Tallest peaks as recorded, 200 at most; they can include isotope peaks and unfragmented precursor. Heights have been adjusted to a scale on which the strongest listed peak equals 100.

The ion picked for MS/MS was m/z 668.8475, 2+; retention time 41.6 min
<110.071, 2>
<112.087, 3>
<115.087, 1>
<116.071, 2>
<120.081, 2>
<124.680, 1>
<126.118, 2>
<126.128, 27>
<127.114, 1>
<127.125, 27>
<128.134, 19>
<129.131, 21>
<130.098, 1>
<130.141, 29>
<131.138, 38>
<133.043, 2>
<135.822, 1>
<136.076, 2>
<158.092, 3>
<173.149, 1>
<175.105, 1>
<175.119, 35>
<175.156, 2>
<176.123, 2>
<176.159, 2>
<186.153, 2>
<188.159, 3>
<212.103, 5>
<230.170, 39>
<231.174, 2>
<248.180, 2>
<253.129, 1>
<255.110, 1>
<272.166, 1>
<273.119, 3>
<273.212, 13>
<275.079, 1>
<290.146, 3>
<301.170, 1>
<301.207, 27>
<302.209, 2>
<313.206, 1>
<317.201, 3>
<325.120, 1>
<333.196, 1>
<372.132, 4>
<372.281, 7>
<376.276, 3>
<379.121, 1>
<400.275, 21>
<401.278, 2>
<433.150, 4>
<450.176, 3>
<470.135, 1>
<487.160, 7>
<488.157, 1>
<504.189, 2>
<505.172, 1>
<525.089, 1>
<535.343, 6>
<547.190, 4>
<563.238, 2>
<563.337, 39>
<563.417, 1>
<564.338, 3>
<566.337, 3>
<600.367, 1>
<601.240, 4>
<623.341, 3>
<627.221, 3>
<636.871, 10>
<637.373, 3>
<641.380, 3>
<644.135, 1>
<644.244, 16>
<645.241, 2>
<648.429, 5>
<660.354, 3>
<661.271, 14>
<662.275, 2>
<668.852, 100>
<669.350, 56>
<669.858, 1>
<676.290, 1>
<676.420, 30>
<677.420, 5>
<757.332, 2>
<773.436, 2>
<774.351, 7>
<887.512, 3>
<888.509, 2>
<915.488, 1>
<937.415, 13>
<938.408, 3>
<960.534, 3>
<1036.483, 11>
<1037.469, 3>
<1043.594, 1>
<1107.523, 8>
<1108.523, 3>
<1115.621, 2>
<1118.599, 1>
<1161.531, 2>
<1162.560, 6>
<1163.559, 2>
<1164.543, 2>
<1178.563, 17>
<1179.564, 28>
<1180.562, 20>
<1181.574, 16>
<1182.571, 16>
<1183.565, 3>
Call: (tmt)-AVYLPNC(cam)DR, 99%
Mods: a TMT 6/10/11-plex tag on the N-terminus and carbamidomethylation on C7; Precursor error: -0.3 ppm; Matched intensity: 58%; Bonds covered: 7 of 8; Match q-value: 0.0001; Measured neutral mass: 1335.680 Da; Order taken from the database: P5-N6
Annotation: 175.119 (y1 +R), 290.146 (y2 +D), 450.176 (y3 +C(cam)), 661.271 (y5 +PN), 774.351 (y6 +L), 937.415 (y7 +Y), 1036.483 (y8 +V), 301.207 (b1 +(tmt)-A), 400.275 (b2 +V), 563.337 (b3 +Y), 676.420 (b4 +L), 887.512 (b6 +PN), 1162.560 (b8 +C(cam)D), 158.092 (y1-NH3), 273.119 (y2-NH3), 433.150 (y3-NH3), 547.190 (y4-NH3), 644.244 (y5-NH3), 757.332 (y6-NH3), 273.212 (a1), 372.281 (a2), 535.343 (a3), 648.429 (a4), 212.103 (int(PN)), 275.079 (int(NC(cam))), 372.132 (int(PNC(cam))), 487.160 (int(PNC(cam)D)), 112.087 (imm(R-NH3)), 133.043 (imm(C(cam))), 136.076 (imm(Y)), 230.170 (cleaved tag), 126.118 (reporter), 126.128 (reporter), 127.125 (reporter), 128.134 (reporter), 129.131 (reporter), 130.141 (reporter), 131.138 (reporter), 176.123 (y1 iso1), 231.174 (cleaved tag iso1), 302.209 (b1 iso1), 401.278 (b2 iso1), 564.338 (b3 iso1), 662.275 (y5 iso1), 677.420 (b4 iso1), 888.509 (b6 iso1), 1163.559 (b8 iso1)

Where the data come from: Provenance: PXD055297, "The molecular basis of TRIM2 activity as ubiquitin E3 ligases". Species in the dataset: Homo sapiens and Mus musculus. Sample details: method: TMT isobaric labelling, high pH reversed-phase fractionation, nanoLC-MS/MS DDA; fraction: fraction 11. The enzyme used for digestion was trypsin. Method used for fragmentation: HCD.